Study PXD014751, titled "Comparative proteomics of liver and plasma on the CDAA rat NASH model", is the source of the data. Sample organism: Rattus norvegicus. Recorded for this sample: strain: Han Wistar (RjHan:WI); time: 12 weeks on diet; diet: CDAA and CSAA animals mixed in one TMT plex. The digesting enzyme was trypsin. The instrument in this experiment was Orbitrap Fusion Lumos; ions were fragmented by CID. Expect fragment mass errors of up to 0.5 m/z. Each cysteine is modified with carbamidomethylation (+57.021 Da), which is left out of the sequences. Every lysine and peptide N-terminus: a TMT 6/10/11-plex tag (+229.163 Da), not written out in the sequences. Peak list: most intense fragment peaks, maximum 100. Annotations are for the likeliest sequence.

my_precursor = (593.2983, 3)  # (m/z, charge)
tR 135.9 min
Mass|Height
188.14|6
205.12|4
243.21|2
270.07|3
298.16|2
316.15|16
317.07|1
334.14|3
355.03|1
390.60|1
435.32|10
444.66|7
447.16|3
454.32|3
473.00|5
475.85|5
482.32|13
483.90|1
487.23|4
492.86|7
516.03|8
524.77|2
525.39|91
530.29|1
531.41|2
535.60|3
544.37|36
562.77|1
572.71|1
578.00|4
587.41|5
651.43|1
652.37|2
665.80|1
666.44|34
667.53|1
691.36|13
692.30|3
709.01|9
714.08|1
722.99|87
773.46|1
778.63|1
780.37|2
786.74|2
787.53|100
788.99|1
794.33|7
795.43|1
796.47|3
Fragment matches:
y1 +W: 205.12
y2 +E: 334.14
y3 +I: 447.16
y5 +PF: 691.36
y7++ +RH: 492.86
b5: 794.33
b6++ +R: 475.85
b7++ +H: 544.37
b9++ +PF: 666.44
b10++ +I: 722.99
b10+++: 482.32
b11++ +E: 787.53
b11+++: 525.39
y2-H2O: 316.15
precursor-H2O+++: 587.41
y5 M+1: 692.30
b5 M+1: 795.43
Candidates, best first:
* ANTYDRHPFIEW: 99%
Modified residues: only the fixed ones
Calculated mass: 1776.8787 Da
Bonds covered: 6 of 11
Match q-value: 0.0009
Neutral mass: 1776.873 Da
Order not fixed by the main ion series: A1-D5, P8-F9